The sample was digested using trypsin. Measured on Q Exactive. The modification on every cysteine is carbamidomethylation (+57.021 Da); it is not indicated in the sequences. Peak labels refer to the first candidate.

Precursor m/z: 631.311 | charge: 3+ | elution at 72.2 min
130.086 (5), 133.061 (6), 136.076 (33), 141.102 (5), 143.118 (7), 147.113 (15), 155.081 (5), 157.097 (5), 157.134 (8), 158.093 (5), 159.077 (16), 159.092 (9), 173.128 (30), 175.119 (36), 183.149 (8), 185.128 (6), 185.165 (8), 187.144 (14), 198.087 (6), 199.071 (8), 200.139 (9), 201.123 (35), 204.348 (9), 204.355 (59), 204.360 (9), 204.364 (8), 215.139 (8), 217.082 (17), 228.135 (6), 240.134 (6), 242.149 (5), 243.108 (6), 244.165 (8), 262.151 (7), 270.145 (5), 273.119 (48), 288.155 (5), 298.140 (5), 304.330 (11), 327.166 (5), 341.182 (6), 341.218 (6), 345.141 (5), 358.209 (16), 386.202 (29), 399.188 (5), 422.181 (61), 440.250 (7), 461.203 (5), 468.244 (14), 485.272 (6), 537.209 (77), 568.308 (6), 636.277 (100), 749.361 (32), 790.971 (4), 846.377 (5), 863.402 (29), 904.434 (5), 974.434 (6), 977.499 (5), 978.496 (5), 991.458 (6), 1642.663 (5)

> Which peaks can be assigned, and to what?
636.277,y5
537.209,y4
422.181,y3
273.119,b3
175.119,y1
201.123,internal SL
749.361,y6
173.128,internal SL-28
863.402,y7
386.202,b4
217.082,internal SE
358.209,a4
159.077,b2
468.244,b5-17
200.139,internal NL-28
199.071,internal SE-18
262.151,y2
243.108,internal QN
228.135,internal NL
991.458,y8
485.272,b5
974.434,y8-17
345.141,internal SEQ
846.377,y7-17
270.145,internal SLS-18
158.093,y1-17
288.155,internal SLS

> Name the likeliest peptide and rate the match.
TGNLVSLSEQNLVDCSR, secure, 99%

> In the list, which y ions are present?
y1, y2, y3, y4, y5, y6, y7 and y8.

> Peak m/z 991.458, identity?
mz=991.458; ion=y8; description=the last 8 residues (QNLVDCSR), charge 1+